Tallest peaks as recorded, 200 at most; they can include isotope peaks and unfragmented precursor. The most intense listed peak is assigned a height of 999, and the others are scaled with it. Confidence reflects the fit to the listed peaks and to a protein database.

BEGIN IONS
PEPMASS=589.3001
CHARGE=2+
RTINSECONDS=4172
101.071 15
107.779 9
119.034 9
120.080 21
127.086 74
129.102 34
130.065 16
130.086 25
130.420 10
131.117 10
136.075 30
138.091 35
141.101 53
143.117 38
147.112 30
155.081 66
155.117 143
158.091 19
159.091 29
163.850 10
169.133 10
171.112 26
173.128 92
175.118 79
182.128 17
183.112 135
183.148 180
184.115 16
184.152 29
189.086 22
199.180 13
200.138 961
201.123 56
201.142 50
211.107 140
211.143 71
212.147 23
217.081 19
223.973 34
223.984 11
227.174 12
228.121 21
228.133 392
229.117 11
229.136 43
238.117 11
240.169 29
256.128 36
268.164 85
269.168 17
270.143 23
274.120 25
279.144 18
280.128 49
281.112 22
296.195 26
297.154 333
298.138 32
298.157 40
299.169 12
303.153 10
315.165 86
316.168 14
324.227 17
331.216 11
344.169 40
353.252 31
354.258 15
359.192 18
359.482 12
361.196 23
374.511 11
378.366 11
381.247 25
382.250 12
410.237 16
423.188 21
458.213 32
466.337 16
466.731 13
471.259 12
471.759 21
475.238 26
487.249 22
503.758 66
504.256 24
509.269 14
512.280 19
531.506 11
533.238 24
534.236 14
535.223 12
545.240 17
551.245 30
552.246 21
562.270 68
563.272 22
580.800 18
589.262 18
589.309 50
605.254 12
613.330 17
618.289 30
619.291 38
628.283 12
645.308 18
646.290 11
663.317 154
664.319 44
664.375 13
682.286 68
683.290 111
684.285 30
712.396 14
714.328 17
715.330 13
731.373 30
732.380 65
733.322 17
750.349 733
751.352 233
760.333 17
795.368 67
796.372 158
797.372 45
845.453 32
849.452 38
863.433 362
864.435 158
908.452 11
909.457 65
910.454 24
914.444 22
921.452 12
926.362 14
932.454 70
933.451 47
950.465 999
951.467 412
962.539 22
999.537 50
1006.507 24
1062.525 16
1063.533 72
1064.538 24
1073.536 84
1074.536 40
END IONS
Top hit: NLSISTSNWR (99%)
Molecular formula: C50H80N16O17
Theoretical neutral mass: 1176.5887 Da
Precursor mass error: -2.6 ppm
Matched intensity: 64%
Bonds covered: 8 of 9
Residues the ladder does not order: N1-L2
Identified fragments: 158.091 y(1)-NH3, 159.091 immonium W, 173.128 int LS-CO, 175.118 y(1), 183.112 int LS-H2O, 184.115 int LS-H2O isotope, 189.086 int ST, 200.138 a(2), 201.123 int LS, 201.142 a(2) isotope, 211.107 b(2)-NH3, 228.133 b(2), 229.136 b(2) isotope, 297.154 b(3)-H2O, 298.138 b(3)-NH3, 298.157 b(3)-H2O isotope, 315.165 b(3), 316.168 b(3) isotope, 344.169 y(2)-NH3, 361.196 y(2), 410.237 b(4)-H2O, 458.213 y(3)-NH3, 466.731 y(8)-H2O++, 475.238 y(3), 545.240 y(4)-NH3, 562.270 y(4), 563.272 y(4) isotope, 645.308 y(5)-H2O, 646.290 y(5)-NH3, 663.317 y(5), 664.319 y(5) isotope, 733.322 y(6)-NH3, 750.349 y(6), 751.352 y(6) isotope, 863.433 y(7), 864.435 y(7) isotope, 932.454 y(8)-H2O, 933.451 y(8)-H2O isotope, 950.465 y(8), 951.467 y(8) isotope
Likely also present: IGPLLMQM[Oxidation]EK, charge 2, m/z 588.31; its peaks: 147.112 y(1), 171.112 b(2), 268.164 b(3), 381.247 b(4), 423.188 y(3), 551.245 y(4), 682.286 y(5), 795.368 y(6), 908.452 y(7), 1062.525 y(9)

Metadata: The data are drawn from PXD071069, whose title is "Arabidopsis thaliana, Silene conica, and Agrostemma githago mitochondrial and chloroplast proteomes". Experimental condition: organism: Arabidopsis thaliana; strain: Col-0; material: purified chloroplasts from rosette leaves; time: about 9 weeks after sowing; medium: potting mix, short day (10 h light); extract: PreOmics iST lysis, S-trap tryptic digest. Peptides were produced with trypsin as the protease. Fragment spectra were generated by HCD and measured on Q Exactive HF.